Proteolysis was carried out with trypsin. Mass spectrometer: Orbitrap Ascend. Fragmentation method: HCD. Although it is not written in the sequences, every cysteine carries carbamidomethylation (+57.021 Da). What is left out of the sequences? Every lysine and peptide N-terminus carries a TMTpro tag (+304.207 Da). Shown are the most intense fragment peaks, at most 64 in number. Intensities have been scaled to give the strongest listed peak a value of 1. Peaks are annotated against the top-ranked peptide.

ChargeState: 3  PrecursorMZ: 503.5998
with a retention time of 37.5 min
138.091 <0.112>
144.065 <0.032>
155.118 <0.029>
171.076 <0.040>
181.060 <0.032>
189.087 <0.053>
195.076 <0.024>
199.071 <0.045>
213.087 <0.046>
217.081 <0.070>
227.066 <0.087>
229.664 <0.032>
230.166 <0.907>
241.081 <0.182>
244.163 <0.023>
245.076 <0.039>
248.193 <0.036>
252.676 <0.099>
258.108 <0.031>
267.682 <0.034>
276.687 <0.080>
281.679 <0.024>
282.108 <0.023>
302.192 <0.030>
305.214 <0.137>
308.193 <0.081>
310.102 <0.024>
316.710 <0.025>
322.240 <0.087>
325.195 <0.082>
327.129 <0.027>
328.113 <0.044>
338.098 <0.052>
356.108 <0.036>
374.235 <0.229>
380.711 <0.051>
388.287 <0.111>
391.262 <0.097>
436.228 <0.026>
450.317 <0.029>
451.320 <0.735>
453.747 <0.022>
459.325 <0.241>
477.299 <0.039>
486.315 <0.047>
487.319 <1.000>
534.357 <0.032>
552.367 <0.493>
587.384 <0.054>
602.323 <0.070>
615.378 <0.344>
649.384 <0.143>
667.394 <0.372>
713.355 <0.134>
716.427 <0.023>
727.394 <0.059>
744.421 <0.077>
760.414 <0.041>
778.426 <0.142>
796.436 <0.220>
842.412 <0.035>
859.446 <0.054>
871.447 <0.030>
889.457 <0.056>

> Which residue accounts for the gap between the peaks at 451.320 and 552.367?
The gap is 101.047, which matches threonine (T), residue mass 101.048.

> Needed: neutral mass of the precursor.
Evaluating 3 × (m/z − 1.00728) gives 1507.778 Da.

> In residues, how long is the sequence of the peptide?
Residues: 7.

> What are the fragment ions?
451.320 -> y1, 552.367 -> y2, 276.687 -> y2^2, 667.394 -> y3, 796.436 -> y4, 713.355 -> b3, 534.357 -> y2-H2O, 267.682 -> y2-H2O^2, 649.384 -> y3-H2O, 325.195 -> y3-H2O^2, 778.426 -> y4-H2O, 453.747 -> y5-H2O^2, 487.319 -> b2-H3PO4, 615.378 -> b3-H3PO4, 744.421 -> b4-H3PO4, 859.446 -> b5-H3PO4, 189.087 -> int. DT-CO, 199.071 -> int. DT-H2O, 217.081 -> int. DT, 227.066 -> int. ED-H2O, 245.076 -> int. ED, 258.108 -> int. QE, 305.214 -> intact tag

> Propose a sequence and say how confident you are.
S[+79.9663]IQEDTK
Posterior probability: 99%
Alternative assignments: -